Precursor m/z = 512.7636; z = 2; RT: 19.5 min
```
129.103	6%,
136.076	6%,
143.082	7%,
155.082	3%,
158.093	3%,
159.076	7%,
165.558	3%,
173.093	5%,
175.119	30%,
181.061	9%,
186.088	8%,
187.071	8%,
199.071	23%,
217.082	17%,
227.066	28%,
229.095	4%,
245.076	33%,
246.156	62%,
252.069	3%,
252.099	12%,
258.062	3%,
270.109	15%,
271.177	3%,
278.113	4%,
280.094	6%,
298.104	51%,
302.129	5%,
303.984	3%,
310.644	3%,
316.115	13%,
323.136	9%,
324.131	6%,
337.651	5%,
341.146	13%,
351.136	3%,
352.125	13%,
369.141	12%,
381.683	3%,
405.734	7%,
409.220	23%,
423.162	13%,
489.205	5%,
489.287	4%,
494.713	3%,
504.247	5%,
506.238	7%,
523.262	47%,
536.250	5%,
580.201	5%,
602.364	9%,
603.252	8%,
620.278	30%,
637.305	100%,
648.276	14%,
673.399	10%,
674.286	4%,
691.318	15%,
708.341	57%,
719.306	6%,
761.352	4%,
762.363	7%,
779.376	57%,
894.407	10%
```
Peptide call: [+27.9949]-GEHALKDAR
How sure: 0.75
Measured neutral mass: 1023.513 Da
Labelled peaks: 158.093: y1-NH3 | 175.119: y1 | 187.071: a2 | 246.156: y2 | 324.131: a3 | 352.125: b3 | 405.734: y7²⁺ | 423.162: b4 | 489.287: y4 | 504.247: prec-NH3²⁺ | 536.250: b5 | 602.364: y5 | 673.399: y6 | 761.352: b7-H2O | 779.376: b7

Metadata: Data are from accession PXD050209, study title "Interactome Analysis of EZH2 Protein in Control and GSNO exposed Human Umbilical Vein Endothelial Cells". The sample was prepared from Homo sapiens. Conditions of this sample: strain: HUVEC; material: endothelial cell lysate; extract: EZH2 immunoprecipitate. Enzyme: trypsin. Setup: Orbitrap Exploris 240, HCD.